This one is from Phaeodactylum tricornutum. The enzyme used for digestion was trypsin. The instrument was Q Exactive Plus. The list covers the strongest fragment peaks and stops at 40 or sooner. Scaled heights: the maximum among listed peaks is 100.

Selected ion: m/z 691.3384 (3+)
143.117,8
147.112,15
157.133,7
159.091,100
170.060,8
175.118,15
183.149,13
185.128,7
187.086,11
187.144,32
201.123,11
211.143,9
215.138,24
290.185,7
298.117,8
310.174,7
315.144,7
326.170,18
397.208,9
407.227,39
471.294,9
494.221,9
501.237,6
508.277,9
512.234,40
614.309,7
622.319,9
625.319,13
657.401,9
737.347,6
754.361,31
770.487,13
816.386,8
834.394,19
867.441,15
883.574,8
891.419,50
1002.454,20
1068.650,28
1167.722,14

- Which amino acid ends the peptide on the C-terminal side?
  Lysine [K].

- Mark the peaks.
  y1	147.112
W immonium	159.091
a2	183.149
b2	211.143
y2	310.174
internal WQ	315.144
b3	326.170
b4	397.208
y3	407.227
b5-H2O	494.221
y9-H2O 2+	501.237
y4	508.277
b5	512.234
y5	622.319
b6	625.319
y6	737.347
b7	754.361
y7-H2O	816.386
y7	834.394
b8	867.441
y8	891.419
y9-NH3	1002.454

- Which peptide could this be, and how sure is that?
  1. PLDADIELWQGPDNTPYK | 99%

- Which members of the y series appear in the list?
  y1, y2, y3, y4, y5, y6, y7 and y8.